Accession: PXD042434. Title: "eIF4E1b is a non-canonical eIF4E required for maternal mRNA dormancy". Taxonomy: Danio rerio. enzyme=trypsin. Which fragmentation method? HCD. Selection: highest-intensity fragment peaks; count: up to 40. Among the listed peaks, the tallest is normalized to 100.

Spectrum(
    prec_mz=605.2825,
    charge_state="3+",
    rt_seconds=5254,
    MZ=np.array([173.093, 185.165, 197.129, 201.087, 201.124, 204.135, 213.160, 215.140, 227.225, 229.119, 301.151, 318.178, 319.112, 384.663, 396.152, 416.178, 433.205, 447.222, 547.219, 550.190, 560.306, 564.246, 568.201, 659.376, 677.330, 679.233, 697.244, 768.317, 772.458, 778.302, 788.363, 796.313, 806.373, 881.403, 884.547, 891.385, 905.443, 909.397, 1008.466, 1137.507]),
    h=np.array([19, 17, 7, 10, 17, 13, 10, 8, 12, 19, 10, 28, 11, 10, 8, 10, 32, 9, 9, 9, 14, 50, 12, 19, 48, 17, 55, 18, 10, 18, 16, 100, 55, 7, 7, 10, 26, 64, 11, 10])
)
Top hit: EEHGDEVLVELMDNGK (very high, 99%)
PTMs: none
Molecular formula: C75H120N20O30S
Calculated mass: 1812.8200 Da
From protein: Myosin-11a isoform X1 (myh11a, A0A8M9QFE6)
Location: 51-66
Order taken from the database: E1-H3, G4-D5, G15-K16
Fragment matches:
ion	m/z
internal VL-CO	185.165
internal EV-CO	201.124
y2	204.135
internal VL	213.160
internal EV	229.119
y3-NH3	301.151
y3	318.178
b3	396.152
y4-NH3	416.178
y4	433.205
y5-NH3	547.219
b5-H2O	550.190
y5	564.246
b5	568.201
y6	677.330
b6-H2O	679.233
b6	697.244
a7	768.317
b7-H2O	778.302
y7-H2O	788.363
b7	796.313
y7	806.373
a8	881.403
b8-H2O	891.385
y8	905.443
b8	909.397
b9	1008.466
b10	1137.507